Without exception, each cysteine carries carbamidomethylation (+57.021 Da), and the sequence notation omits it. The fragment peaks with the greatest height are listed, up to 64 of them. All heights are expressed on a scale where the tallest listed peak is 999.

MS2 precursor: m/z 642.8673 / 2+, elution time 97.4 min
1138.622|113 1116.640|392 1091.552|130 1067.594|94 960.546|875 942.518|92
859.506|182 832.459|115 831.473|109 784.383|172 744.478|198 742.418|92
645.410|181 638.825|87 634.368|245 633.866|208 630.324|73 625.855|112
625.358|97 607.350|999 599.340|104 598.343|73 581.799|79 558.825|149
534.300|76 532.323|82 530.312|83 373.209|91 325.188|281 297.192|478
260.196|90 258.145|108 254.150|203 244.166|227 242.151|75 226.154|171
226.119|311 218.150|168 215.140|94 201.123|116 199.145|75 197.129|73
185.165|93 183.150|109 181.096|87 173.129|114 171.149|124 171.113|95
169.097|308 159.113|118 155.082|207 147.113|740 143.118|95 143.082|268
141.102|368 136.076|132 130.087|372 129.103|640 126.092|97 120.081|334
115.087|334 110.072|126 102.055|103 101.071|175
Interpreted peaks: y1+ +K (147.113), y2+ +A (218.150), y5+ +RSA (532.323), y6+ +L (645.410), y7+ +V (744.478), y8+ +D (859.506), y9+ +T (960.546), y10++ +V (530.312), y11+ +G (1116.640), y11++ (558.825), y12++ +P (607.350), b2+ +AP (169.097), b3+ +G (226.119), b4+ +V (325.188), b11+ (1067.594), b11++ (534.300), b12+ +A (1138.622), y1-H2O+ (129.103), y1-NH3+ (130.087), y2-NH3+ (201.123), y12-H2O++ (598.343), a2+ (141.102), a4+ (297.192), p-H2O++ (633.866), internal-AA-CO (115.087), internal-AA (143.082), internal-PG (155.082), internal-PGV (254.150), internal-GVT (258.145), p-H2O++ isotope (634.368)
Best hit: APGVTDVLRSAAK (confidence 0.99)
Modifications: none
Mass error: +0.2 ppm
Organism: Homo sapiens
Precursor neutral mass: 1283.720 Da

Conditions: The material is from Homo sapiens. Recorded for this sample: method: Q Exactive, LC-MS/MS. Proteolytic enzyme: trypsin. Fragmented using HCD.